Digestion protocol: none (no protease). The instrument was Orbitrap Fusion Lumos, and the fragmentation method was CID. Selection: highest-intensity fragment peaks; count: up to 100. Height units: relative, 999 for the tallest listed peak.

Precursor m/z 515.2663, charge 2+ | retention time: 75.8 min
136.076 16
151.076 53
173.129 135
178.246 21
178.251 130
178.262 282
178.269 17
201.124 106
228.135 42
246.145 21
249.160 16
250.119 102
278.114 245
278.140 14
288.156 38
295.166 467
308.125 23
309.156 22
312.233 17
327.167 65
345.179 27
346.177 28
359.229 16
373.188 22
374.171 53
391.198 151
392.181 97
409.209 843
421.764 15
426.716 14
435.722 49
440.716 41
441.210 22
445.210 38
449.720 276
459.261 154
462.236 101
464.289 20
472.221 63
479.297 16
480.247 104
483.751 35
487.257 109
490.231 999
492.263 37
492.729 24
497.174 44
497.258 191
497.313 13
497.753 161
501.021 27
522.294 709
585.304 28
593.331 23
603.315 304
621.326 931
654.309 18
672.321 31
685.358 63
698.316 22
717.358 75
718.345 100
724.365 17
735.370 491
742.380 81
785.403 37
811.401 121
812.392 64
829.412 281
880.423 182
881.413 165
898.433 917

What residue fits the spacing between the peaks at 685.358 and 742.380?
Measured gap 57.022 versus residue mass 57.021: a match to glycine (G).

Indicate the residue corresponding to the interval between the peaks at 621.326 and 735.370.
Observed 114.044, residue mass 114.043, matched to asparagine (N).

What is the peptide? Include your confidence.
{"SLSGYINYL": "secure, 99%"}

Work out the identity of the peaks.
imm(Y) = 136.076 | a2 = 173.129 | b2 = 201.124 | int(IN) = 228.135 | int(NY-CO) = 250.119 | int(NY) = 278.114 | b3 = 288.156 | y2 = 295.166 | int(SGY) = 308.125 | b4-H2O = 327.167 | b4 = 345.179 | y3-H2O = 391.198 | y3-NH3 = 392.181 | y3 = 409.209 | b5-H2O = 490.231 | y4 = 522.294 | a6 = 593.331 | b6-H2O = 603.315 | b6 = 621.326 | y5 = 685.358 | b7-H2O = 717.358 | b7-NH3 = 718.345 | b7 = 735.370 | y6 = 742.380 | y7-H2O = 811.401 | y7-NH3 = 812.392 | y7 = 829.412 | b8-H2O = 880.423 | b8-NH3 = 881.413 | b8 = 898.433

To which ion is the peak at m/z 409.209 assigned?
The peak at m/z 409.209 belongs to y3, i.e. the last 3 residues (NYL), charge 1+.

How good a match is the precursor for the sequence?
theoretical_mz=515.2662; error=+0.2 ppm.

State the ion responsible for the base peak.
Peak m/z 490.231 -> b5-H2O: the first 5 residues (SLSGY), charge 1+ after loss of water.